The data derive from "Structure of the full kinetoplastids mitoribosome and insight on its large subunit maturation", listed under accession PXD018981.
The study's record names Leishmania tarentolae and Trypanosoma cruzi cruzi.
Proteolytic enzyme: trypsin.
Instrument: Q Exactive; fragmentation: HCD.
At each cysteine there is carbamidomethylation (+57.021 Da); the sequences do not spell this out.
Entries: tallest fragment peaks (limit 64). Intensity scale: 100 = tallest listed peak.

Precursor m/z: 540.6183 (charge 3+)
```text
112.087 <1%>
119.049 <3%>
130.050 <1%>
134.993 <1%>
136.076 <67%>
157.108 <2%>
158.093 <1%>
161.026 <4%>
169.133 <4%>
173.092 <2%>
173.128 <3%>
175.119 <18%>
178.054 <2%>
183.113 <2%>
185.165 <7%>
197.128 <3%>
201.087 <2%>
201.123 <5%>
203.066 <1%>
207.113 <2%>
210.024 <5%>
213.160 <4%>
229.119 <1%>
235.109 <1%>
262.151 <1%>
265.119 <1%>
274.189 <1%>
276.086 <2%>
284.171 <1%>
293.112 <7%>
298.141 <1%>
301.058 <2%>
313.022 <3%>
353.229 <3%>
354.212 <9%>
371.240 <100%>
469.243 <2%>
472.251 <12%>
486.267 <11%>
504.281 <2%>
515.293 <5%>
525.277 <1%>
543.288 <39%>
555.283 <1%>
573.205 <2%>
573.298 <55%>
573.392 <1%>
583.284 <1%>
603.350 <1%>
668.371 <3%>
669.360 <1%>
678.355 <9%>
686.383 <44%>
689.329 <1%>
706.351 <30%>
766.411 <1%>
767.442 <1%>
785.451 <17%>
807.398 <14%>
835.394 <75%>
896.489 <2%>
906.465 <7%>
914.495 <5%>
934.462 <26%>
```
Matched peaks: 175.119 = y1 | 274.189 = y2 | 371.240 = y3 | 486.267 = y4 | 573.298 = y5 | 686.383 = y6 | 785.451 = y7 | 914.495 = y8 | 472.251 = b4 | 543.288 = b5 | 706.351 = b6 | 835.394 = b7 | 934.462 = b8 | 157.108 = y1-H2O | 158.093 = y1-NH3 | 353.229 = y3-H2O | 354.212 = y3-NH3 | 469.243 = y4-NH3 | 555.283 = y5-H2O | 668.371 = y6-H2O | 669.360 = y6-NH3 | 767.442 = y7-H2O | 896.489 = y8-H2O | 525.277 = b5-H2O | 689.329 = b6-NH3 | 515.293 = a5 | 678.355 = a6 | 807.398 = a7 | 906.465 = a8 | 169.133 = internal PV-CO | 173.092 = internal EA-CO | 173.128 = internal LS-CO | 183.113 = internal LS-H2O | 185.165 = internal VL-CO | 197.128 = internal PV | 201.087 = internal EA | 201.123 = internal LS | 203.066 = internal SD | 207.113 = internal AY-CO | 213.160 = internal VL | 229.119 = internal EV | 235.109 = internal AY | 265.119 = internal YE-CO | 293.112 = internal YE | 112.087 = immonium R-NH3 | 136.076 = immonium Y
Match: RVSEAYEVLSDPVR
Reliability: confident, 99%
Error: +1.0 ppm
Explained intensity: 94%
Backbone bonds with an ion: 10 of 13
Protein: Dnaj-like protein (LtaPh_3011400, A0A640KMY6)
Location: 116-129
Organism: Leishmania tarentolae
Residues whose order the peaks leave open: R1-E4